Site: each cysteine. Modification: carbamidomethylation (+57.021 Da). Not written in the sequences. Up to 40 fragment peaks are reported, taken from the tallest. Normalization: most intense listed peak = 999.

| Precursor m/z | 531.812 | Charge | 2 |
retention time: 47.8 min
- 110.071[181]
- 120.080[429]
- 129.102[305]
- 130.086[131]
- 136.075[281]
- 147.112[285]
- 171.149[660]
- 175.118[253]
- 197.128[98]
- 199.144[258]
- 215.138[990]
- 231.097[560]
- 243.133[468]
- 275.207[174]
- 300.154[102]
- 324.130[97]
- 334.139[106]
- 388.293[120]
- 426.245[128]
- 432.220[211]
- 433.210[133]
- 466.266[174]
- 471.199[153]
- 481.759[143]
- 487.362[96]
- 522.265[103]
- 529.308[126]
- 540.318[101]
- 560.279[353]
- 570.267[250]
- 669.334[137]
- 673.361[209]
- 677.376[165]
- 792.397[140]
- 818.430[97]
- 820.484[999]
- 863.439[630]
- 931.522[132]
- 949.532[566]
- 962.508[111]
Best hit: IEGFEVLKK
Confidence in the match: 99%
Modified residues: none; Chemical formula: C50H83N11O14; Calculated mass: 1061.6121 Da; Explained intensity: 49%; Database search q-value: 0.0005; Protein match: Protein phosphatase 1 regulatory subunit 7 (PPP1R7, Q15435); Species: Homo sapiens; Neutral mass: 1061.609 Da; Stretches of unproven order: F4-E5
Labelled peaks:
| m/z | ion |
|---|---|
| 120.080 | imm. F |
| 129.102 | y1-H2O |
| 130.086 | y1-NH3 |
| 147.112 | y1 |
| 215.138 | a2 |
| 243.133 | b2 |
| 275.207 | y2 |
| 300.154 | b3 |
| 334.139 | int. EGF |
| 388.293 | y3 |
| 433.210 | int. GFEV |
| 466.266 | y8-H2O²⁺ |
| 487.362 | y4 |
| 820.484 | y7 |
| 931.522 | y8-H2O |
| 949.532 | y8 |
Apparently also in the isolation window: VVADHFVFK [z=2] - b2 199.144, b5 522.265, y4 540.318, b6 669.334, y5 677.376, y6 792.397, y7 863.439, y8 962.508

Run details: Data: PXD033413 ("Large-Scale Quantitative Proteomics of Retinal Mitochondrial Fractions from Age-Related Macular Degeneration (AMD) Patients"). In terms of species, the sample is from Homo sapiens. Conditions of this sample: material: retinal pigment epithelium, organelle-enriched fraction; clinical group: early AMD (Minnesota Grading System stage 2). Digested with trypsin. Recorded on Orbitrap Fusion Lumos.